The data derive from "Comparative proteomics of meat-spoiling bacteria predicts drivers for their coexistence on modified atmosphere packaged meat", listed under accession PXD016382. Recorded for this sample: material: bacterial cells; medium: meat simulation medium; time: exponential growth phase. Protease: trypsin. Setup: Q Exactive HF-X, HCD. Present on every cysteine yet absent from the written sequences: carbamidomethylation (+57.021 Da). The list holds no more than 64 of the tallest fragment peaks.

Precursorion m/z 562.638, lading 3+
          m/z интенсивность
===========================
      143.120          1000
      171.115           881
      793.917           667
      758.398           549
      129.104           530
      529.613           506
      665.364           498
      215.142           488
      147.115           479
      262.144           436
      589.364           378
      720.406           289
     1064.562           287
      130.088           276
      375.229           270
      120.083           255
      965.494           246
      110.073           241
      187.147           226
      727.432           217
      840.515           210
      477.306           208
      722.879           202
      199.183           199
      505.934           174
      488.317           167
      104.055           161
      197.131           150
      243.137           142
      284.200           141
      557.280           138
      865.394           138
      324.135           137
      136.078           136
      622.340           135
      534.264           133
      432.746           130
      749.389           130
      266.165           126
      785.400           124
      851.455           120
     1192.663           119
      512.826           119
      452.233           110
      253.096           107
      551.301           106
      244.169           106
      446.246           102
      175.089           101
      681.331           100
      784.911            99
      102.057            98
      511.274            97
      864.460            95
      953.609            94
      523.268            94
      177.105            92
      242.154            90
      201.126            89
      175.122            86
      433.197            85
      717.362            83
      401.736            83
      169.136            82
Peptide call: VAADHKVNMMTLLDK
Confidence: secure, 99%
Chemical formula: C72H124N20O22S2 | Cleavages seen: 14 of 14 | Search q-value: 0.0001 | From protein: Fructose-specific PTS enzymes: IIB component (levE, A0A2X0QLZ7) | Taxon: Brochothrix thermosphacta | Order taken from the database: none
Explained peaks: a2 (143.120), b2 (171.115), y14^2 (793.917), y13^2 (758.398), y1-18 (129.104), y14^3 (529.613), y11^2 (665.364), int(TL) (215.142), y1 (147.115), y2 (262.144), y5 (589.364), y6 (720.406), y9 (1064.562), y1-17 (130.088), y3 (375.229), y8 (965.494), imm. H (110.073), int(TL-28) (187.147), y12^2 (722.879), y13^3 (505.934), y4 (488.317), imm. M (104.055), int(TL-18) (197.131), int(ADH) (324.135), b6 (622.340), y13-18^2 (749.389), int(HK) (266.165), y14-17^2 (785.400), y7 (851.455), y10 (1192.663), int(ADHK) (452.233), int(DH) (253.096), y14-18^2 (784.911), b3 (242.154)